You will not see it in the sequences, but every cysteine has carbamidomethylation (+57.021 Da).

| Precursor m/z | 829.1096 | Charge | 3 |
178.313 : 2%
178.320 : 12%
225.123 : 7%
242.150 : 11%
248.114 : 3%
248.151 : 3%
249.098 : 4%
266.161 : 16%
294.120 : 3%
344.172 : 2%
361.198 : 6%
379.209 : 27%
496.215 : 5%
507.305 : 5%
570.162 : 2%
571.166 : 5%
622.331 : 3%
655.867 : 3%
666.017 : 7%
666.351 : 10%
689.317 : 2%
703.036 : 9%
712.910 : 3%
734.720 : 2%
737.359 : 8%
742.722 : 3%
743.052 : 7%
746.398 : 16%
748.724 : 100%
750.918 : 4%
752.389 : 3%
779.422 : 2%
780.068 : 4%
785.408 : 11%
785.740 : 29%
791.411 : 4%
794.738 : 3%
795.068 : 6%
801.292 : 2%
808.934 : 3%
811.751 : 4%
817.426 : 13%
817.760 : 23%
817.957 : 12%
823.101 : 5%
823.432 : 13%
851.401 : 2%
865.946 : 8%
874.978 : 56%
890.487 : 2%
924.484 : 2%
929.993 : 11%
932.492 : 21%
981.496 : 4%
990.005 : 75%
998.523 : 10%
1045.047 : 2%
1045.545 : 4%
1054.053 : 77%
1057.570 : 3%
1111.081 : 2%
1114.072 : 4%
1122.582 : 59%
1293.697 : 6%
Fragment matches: 689.317 -> y(6); 1057.570 -> y(9); 655.867 -> y(11) 2+; 817.957 -> y(14) 2+; 874.978 -> y(15) 2+; 932.492 -> y(16) 2+; 990.005 -> y(17) 2+; 1054.053 -> y(18) 2+; 703.036 -> y(18) 3+; 1122.582 -> y(19) 2+; 748.724 -> y(19) 3+; 791.411 -> y(20) 3+; 242.150 -> b(2); 379.209 -> b(3); 507.305 -> b(4); 622.331 -> b(5); 737.359 -> b(6); 851.401 -> b(7); 1293.697 -> y(11)-NH3; 981.496 -> y(17)-NH3 2+; 1045.047 -> y(18)-H2O 2+; 1045.545 -> y(18)-NH3 2+; 1114.072 -> y(19)-NH3 2+; 225.123 -> b(2)-NH3; 361.198 -> b(3)-H2O; 890.487 -> b(15)-NH3 2+; 823.101 -> prec-H2O 3+; 823.432 -> prec-NH3 3+; 266.161 -> HK internal; 496.215 -> HKDD internal
Sequence: LQHKDDNPNLPRLVRPEVDVM
Reliability: 90%
Modified residues: none
Molecular formula: C107H177N33O33S
Calculated monoisotopic mass: 2484.2907 Da
Intensity explained: 71%
Species: Homo sapiens
Cleavage: one end was not made by the enzyme
Order taken from the database: P8-L10, P11-R12, L13-R15, P16-M21

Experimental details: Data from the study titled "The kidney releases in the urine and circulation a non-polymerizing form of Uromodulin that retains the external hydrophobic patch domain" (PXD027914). The biological material was derived from Homo sapiens. Sample conditions: method: Orbitrap Fusion Lumos, chymotrypsin digest, EThcD. Cleaved with chymotrypsin. Fragmented using HCD.